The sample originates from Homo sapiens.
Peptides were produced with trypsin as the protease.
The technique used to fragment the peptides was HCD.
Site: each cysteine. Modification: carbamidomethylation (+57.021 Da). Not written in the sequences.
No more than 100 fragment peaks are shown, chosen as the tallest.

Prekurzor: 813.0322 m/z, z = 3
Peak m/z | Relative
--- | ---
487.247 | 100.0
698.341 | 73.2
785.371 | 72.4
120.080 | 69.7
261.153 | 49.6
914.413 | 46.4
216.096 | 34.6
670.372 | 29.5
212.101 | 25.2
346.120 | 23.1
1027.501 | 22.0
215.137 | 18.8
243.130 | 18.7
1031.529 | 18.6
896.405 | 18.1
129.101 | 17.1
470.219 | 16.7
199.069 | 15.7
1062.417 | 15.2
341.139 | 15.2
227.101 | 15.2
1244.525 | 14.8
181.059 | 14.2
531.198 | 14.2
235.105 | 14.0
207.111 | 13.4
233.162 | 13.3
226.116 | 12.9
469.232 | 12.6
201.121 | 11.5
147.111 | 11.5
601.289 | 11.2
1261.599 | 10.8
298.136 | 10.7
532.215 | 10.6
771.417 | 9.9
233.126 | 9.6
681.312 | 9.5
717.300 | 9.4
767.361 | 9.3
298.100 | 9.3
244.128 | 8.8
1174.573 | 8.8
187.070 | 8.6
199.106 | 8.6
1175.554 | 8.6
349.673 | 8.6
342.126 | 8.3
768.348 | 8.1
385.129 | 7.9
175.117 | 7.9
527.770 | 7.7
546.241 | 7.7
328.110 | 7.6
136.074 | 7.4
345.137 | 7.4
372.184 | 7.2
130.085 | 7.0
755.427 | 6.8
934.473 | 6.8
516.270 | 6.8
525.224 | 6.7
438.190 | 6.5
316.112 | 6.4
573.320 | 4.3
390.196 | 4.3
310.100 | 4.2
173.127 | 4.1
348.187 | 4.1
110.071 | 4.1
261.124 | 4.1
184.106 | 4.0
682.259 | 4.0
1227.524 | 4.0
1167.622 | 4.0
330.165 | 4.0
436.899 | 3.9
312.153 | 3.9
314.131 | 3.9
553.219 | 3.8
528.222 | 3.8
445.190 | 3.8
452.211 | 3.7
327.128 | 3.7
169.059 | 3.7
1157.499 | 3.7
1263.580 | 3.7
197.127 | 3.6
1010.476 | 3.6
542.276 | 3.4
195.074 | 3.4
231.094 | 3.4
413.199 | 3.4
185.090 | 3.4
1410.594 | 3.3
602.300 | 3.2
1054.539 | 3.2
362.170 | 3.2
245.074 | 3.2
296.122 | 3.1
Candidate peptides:
* SQEGESVTEDISFLESPNPENK isolated at M+1 | 0.90
Formula: C102H158N26O43 | Monoisotopic mass: 2435.0976 Da | Intensity explained: 76% | Species: Homo sapiens | Precursor neutral mass: 2436.075 Da (M+1 peak)
Fragment annotation: 147.11 -> y1, 261.15 -> y2, 390.20 -> y3, 487.25 -> y4, 244.13 -> y4++, 601.29 -> y5, 698.34 -> y6, 349.67 -> y6++, 785.37 -> y7, 914.41 -> y8, 1027.50 -> y9, 1174.57 -> y10, 1261.60 -> y11, 216.10 -> b2, 345.14 -> b3, 531.20 -> b5, 717.30 -> b7, 1062.42 -> b10, 129.10 -> y1-H2O, 130.09 -> y1-NH3, 372.18 -> y3-H2O, 469.23 -> y4-H2O, 470.22 -> y4-NH3, 681.31 -> y6-NH3, 767.36 -> y7-H2O, 768.35 -> y7-NH3, 896.41 -> y8-H2O, 1010.48 -> y9-NH3, 199.07 -> b2-NH3, 327.13 -> b3-H2O, 328.11 -> b3-NH3, 385.13 -> b4-NH3, 1244.53 -> b12-H2O, 169.06 -> EG-H2O internal, 173.13 -> VT-CO internal, 184.11 -> PN-CO internal, 185.09 -> SP internal, 187.07 -> EG internal, 199.11 -> PE-CO internal, 201.12 -> VT internal, 207.11 -> SF-CO internal, 212.10 -> PN internal, 215.14 -> LE-CO internal, 227.10 -> PE internal, 231.09 -> TE internal, 235.11 -> SF internal, 243.13 -> LE internal, 245.07 -> ED internal, 296.12 -> ESP-H2O internal, 298.10 -> EGE-H2O internal, 312.15 -> VTE-H2O internal, 314.13 -> ESP internal, 316.11 -> EGE internal, 330.17 -> VTE internal, 346.12 -> TED internal, 348.19 -> ISF internal, 445.19 -> VTED internal, 120.08 -> Imm-F